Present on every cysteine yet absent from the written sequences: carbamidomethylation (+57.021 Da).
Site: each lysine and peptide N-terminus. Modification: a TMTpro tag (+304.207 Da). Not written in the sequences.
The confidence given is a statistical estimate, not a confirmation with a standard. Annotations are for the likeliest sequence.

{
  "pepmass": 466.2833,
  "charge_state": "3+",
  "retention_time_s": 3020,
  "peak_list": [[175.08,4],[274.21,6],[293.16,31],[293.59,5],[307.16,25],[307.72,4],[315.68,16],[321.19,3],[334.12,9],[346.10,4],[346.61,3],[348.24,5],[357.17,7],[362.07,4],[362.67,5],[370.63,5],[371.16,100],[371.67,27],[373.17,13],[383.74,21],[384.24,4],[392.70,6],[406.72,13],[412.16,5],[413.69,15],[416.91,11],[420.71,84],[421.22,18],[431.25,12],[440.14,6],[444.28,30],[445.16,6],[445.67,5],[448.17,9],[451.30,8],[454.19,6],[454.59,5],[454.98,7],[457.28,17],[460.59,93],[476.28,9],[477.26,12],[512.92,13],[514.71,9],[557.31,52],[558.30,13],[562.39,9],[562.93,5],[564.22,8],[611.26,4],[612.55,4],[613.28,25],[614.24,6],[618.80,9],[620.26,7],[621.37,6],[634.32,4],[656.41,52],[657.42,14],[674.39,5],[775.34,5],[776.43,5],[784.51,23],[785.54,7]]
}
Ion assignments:
m/z 175.08: y1 +R
m/z 274.21: y2 +V
m/z 373.17: y3 +V
m/z 444.28: y4 +A
m/z 557.31: y5 +L
m/z 656.41: y6 +V
m/z 784.51: y7 +Q
m/z 392.70: y7++
m/z 476.28: b2 +NG
m/z 613.28: b3 +H
m/z 307.16: b3++
m/z 371.16: b4++ +Q
m/z 420.71: b5++ +V
m/z 477.26: b6++ +L
m/z 512.92: b7++ +A
m/z 562.39: b8++ +V
m/z 448.17: a2
m/z 460.59: precursor-H2O+++
m/z 445.16: y4 isotope
m/z 558.30: y5 isotope
m/z 614.24: b3 isotope
m/z 657.42: y6 isotope
m/z 785.54: y7 isotope
Leading candidate: NGHQVLAVVR, probability 0.99
Modified residues: only the fixed ones
Molecular formula: C55[13C]7H106N18[15N]2O16
Calculated monoisotopic mass: 1395.8271 Da
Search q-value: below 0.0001
Observed mass: 1395.828 Da
Order not fixed by the main ion series: N1-G2

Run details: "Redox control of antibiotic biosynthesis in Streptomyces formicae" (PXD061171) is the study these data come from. This sample is of Streptomyces formicae origin. The sample: material: whole-cell biomass; medium: SFM agar; time: 5 days growth. Digestion protease: trypsin. The instrument was Orbitrap Eclipse, and the fragmentation method was CID. Fragment tolerance: 0.5 m/z.